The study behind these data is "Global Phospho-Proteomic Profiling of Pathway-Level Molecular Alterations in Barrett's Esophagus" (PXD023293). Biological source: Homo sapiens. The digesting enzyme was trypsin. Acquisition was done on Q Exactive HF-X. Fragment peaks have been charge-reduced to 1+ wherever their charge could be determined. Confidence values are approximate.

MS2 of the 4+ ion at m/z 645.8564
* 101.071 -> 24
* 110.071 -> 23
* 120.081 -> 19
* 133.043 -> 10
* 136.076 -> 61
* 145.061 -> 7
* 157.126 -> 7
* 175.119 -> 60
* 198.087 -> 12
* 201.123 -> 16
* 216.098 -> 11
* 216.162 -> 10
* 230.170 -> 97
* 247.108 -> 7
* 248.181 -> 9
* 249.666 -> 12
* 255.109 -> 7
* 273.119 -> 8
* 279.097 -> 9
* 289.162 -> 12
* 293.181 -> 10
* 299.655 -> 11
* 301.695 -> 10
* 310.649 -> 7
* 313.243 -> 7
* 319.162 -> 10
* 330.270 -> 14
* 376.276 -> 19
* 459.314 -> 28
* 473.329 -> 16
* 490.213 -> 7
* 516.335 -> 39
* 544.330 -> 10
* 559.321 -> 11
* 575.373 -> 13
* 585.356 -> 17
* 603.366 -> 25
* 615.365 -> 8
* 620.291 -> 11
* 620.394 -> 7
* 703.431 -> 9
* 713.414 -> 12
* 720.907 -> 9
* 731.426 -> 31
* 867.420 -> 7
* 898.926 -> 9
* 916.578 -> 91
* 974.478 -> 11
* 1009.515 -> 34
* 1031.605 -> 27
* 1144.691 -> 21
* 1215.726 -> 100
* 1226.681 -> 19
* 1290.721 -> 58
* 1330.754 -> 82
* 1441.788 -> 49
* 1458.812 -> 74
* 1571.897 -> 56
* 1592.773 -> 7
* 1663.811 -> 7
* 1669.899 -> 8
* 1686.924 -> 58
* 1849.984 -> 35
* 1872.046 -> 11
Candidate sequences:
- (+229.16)-KTGSQYDIQDAIDK(+229.16)GLVDR - 0.75
- K(+229.16)TGSQYDIQDAIDK(+229.16)GLVDR - 0.25
These differ only in where the modification sits.
Protein match: Desmoplakin (DSP, P15924); Residues: 2523-2541; Taxon: Homo sapiens; Measured neutral mass: 2579.396 Da
Labelled peaks (best match): 175.119 [y1]; 559.321 [y5]; 916.578 [y6]; 1031.605 [y7]; 1144.691 [y8]; 1215.726 [y9]; 1330.754 [y10]; 1458.812 [y11]; 1571.897 [y12]; 1686.924 [y13]; 1849.984 [y14]; 459.314 [b2]; 516.335 [b3]; 603.366 [b4]; 731.426 [b5]; 1009.515 [b7]; 273.119 [y2-NH3]; 1441.788 [y11-NH3]; 720.907 [y11-H2O 2+]; 1669.899 [y13-NH3]; 249.666 [b3-H2O 2+]; 585.356 [b4-H2O]; 293.181 [b4-H2O 2+]; 713.414 [b5-H2O]; 330.270 [a1]; 575.373 [a4]; 703.431 [a5]; 145.061 [int. GS]; 198.087 [int. SQ-H2O]; 216.098 [int. SQ]; 279.097 [int. YD]; 101.071 [Imm-Q]; 136.076 [Imm-Y]; 230.170 [whole tag]